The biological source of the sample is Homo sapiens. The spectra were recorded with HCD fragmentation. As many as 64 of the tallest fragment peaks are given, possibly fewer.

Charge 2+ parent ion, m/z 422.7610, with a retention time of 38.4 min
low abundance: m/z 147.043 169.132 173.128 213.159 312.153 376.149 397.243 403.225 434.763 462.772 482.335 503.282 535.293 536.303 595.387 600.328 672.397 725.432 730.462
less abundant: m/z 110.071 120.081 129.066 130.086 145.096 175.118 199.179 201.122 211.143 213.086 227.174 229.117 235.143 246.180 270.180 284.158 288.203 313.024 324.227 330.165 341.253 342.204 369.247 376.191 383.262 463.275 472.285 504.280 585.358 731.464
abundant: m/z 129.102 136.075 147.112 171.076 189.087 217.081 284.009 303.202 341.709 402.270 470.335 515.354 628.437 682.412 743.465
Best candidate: TDILVGVK (99%)
Modifications: none
Formula: C38H69N9O12
Protein match: Exosome complex component RRP42 (EXOSC7, Q15024)
Labelled peaks: y_1-H2O+ (129.10) | y_1-NH3+ (130.09) | y_1+ (147.11) | a_2+ (189.09) | int(IL-CO) (199.18) | int(DI-CO) (201.12) | int(LV) (213.16) | b_2+ (217.08) | int(IL) (227.17) | int(DI) (229.12) | y_2+ (246.18) | int(LVG) (270.18) | y_3+ (303.20) | b_3-H2O+ (312.15) | b_3+ (330.17) | int(DIL) (342.20) | int(LVGV) (369.25) | int(ILVG) (383.26) | y_4+ (402.27) | y_5+ (515.35) | y_6+ (628.44) | y_7+ (743.47)